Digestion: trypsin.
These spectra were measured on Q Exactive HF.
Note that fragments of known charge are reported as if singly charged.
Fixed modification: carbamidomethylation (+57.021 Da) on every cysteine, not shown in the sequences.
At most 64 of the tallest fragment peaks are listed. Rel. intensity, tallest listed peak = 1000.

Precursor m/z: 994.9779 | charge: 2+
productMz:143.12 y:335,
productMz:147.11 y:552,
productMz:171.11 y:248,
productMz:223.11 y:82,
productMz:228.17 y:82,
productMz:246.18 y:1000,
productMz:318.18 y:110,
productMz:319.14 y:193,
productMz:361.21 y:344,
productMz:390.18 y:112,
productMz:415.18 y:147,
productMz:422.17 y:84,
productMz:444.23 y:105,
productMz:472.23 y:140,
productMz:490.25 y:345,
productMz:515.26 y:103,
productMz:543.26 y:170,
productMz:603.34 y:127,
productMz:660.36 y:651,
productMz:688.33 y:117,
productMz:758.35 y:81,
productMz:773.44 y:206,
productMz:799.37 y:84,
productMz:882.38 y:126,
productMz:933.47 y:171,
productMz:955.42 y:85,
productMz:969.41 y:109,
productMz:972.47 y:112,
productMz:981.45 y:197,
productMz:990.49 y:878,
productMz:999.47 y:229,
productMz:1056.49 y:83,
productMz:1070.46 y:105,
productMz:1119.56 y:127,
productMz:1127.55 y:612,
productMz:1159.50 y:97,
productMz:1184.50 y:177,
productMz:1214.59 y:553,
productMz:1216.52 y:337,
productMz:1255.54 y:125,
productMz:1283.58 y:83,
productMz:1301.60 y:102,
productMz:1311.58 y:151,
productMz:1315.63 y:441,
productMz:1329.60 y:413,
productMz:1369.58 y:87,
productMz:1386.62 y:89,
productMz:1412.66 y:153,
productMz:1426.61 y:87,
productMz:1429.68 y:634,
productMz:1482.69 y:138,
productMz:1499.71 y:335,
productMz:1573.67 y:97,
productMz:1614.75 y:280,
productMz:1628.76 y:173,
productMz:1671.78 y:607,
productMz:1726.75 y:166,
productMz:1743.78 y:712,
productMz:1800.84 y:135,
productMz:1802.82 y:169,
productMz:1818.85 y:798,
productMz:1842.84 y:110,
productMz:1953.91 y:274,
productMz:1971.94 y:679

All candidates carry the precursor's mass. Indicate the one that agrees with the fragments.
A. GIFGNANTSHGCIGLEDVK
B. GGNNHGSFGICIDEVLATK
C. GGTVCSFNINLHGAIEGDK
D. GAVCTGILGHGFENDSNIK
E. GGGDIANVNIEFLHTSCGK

Final answer: A, GIFGNANTSHGCIGLEDVK.

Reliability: secure
Fragment annotation: 147.11 is y1, 246.18 is y2, 361.21 is y3, 490.25 is y4, 603.34 is y5, 660.36 is y6, 773.44 is y7, 933.47 is y8, 990.49 is y9, 1127.55 is y10, 1214.59 is y11, 1315.63 is y12, 1429.68 is y13, 1614.75 is y15, 1671.78 is y16, 1818.85 is y17, 171.11 is b2, 318.18 is b3, 999.47 is b10, 1056.49 is b11, 1216.52 is b12, 1329.60 is b13, 1386.62 is b14, 1499.71 is b15, 1628.76 is b16, 1743.78 is b17, 1842.84 is b18, 228.17 is y2-H2O, 1412.66 is y13-NH3, 799.37 is y15-NH3++, 1800.84 is y17-H2O, 543.26 is b6-NH3, 758.35 is b8-NH3, 981.45 is b10-H2O, 1311.58 is b13-H2O, 1482.69 is b15-NH3, 1726.75 is b17-NH3, 143.12 is a2, 1301.60 is a13, 319.14 is FGN internal, 390.18 is FGNA internal, 415.18 is GLED internal, 444.23 is CIGL internal